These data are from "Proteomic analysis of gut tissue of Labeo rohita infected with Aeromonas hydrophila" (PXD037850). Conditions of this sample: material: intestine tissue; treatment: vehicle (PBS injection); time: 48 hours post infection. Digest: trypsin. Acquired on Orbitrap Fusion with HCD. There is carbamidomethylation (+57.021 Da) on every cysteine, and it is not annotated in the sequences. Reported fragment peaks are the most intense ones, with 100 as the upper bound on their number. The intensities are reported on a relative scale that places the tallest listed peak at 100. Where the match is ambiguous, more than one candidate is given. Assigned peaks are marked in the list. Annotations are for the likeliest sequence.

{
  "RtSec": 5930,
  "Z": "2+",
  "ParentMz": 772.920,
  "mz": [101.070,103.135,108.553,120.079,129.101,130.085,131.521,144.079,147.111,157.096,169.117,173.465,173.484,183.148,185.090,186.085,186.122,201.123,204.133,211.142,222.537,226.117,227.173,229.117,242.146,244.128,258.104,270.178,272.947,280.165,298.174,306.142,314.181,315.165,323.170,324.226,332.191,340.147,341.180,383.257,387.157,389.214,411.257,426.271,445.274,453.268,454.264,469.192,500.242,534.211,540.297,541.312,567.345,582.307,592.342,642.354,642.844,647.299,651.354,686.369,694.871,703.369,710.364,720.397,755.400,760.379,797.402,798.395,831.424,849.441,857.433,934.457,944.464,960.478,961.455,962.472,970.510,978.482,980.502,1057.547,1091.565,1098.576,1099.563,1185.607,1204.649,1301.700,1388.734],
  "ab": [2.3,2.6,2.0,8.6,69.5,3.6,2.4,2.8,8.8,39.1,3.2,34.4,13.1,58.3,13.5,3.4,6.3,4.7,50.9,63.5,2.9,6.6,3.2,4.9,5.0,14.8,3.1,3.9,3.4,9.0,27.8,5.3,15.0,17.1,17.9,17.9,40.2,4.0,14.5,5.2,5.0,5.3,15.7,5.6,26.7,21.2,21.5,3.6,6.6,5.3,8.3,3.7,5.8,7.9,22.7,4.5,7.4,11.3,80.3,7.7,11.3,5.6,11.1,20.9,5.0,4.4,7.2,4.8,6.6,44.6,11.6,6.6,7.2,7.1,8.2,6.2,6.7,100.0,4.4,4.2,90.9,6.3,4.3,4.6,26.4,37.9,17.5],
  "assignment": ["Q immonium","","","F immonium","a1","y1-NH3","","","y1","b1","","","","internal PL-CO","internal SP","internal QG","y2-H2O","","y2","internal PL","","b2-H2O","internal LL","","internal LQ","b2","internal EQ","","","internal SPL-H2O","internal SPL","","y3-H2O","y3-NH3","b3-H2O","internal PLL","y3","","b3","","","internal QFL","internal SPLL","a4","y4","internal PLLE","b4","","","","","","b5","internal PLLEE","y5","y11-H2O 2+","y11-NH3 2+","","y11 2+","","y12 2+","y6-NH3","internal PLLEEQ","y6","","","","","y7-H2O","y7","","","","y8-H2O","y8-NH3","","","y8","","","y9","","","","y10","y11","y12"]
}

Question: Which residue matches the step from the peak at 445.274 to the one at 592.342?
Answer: That is a gap of 147.068, so it matches phenylalanine (F) (residue mass 147.068).

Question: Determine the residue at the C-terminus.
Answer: That is lysine (K).

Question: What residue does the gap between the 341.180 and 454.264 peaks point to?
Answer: They sit 113.084 apart, and that matches leucine or isoleucine (L/I) (residue mass 113.084).

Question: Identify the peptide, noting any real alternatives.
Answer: (carb)-ISPLLEEQFLQGK - good